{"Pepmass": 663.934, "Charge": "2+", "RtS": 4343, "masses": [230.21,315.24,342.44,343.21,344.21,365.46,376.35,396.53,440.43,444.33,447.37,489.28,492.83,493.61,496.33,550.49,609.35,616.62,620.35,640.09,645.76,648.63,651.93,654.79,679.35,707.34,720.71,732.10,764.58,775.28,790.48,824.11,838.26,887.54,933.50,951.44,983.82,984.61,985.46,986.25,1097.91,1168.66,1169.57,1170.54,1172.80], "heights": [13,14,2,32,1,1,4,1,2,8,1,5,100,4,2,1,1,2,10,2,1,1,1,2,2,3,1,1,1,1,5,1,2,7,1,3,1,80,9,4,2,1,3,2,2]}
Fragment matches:
a1 315.24
b1 343.21
y1 376.35
y6++ 444.33
y2 489.28
y7++ 492.83
y3 620.35
b5 707.34
y5 790.48
y6 887.54
b7 951.44
y7 984.61
y7 isotope 985.46
Best match: [+229.1629]-LPPGIMIK[+229.1629]
Probability: 0.99
Modified residues: a TMT 6/10/11-plex tag on the N-terminus and a TMT 6/10/11-plex tag on K8 | Theoretical neutral mass: 1325.8511 Da | Intensity explained: 81% | Bond coverage: 6 of 7 | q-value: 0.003 | Order taken from the database: G4-I5

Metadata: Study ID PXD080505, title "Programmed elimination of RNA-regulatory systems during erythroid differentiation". The study covers Homo sapiens and Mus musculus. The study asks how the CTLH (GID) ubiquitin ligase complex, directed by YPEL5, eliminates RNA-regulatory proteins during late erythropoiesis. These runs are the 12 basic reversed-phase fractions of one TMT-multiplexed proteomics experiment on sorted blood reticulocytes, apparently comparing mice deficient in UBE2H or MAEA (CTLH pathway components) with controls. Sample details: material: sorted blood reticulocytes; method: TMT multiplexed, SPS-MS3 with FAIMS; fraction: BPRP fraction 10. The peptides result from digestion with trypsin. Fragmentation method: CID. Fragment tolerance: 0.5 m/z.